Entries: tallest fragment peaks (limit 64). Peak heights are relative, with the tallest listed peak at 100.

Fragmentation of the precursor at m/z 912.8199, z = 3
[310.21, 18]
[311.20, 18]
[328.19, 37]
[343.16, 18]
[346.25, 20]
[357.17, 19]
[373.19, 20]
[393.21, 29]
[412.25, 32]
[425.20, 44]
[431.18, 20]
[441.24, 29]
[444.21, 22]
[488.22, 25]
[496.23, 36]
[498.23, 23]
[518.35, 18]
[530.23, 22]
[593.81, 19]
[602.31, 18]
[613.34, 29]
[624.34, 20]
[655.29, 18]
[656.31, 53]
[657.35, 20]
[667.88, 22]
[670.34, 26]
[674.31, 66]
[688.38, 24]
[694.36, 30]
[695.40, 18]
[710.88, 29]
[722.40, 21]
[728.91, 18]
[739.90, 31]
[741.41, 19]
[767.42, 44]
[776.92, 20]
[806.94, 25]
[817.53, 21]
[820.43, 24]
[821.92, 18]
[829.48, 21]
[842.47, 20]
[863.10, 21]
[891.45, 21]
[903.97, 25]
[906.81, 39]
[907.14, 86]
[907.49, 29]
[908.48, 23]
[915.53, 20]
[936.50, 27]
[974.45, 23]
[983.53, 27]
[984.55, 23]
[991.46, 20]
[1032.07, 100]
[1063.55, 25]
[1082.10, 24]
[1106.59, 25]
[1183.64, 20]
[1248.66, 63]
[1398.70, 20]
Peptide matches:
1) QLMSDVPYGVLLSGGLDSSITSAVAKK, probable
Formula: C120H202N30O40S | Theoretical neutral mass: 2735.4415 Da | Precursor error: -1.3 ppm | Share of listed intensity explained: 32% | Cleavages seen: 9 of 26 | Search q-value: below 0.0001 | Order not fixed by the main ion series: Q1-M3, S4-V6, Y8-G9, V10-L11, S13-L16, D17-S19, I20-V24, A25-K27
Identified fragments: y3 at 346.25 | y8 at 817.53 | y11 at 1106.59 | y15++ at 710.88 | y16++ at 767.42 | y20++ at 983.53 | y21++ at 1032.07 | b3 at 373.19 | b6 at 674.31 | b9 at 991.46 | b6-H2O at 656.31 | prec-H2O+++ at 906.81 | prec-NH3+++ at 907.14 | int GGLD at 343.16

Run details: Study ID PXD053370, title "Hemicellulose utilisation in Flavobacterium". The sample analysed here came from Flavobacterium sp. F52. Conditions of this sample: strain: DSM2064 (UW101); material: whole cells; medium: minimal A medium with glucose. The protein sample was treated with trypsin for digestion. Mass spectrometer: Orbitrap Fusion.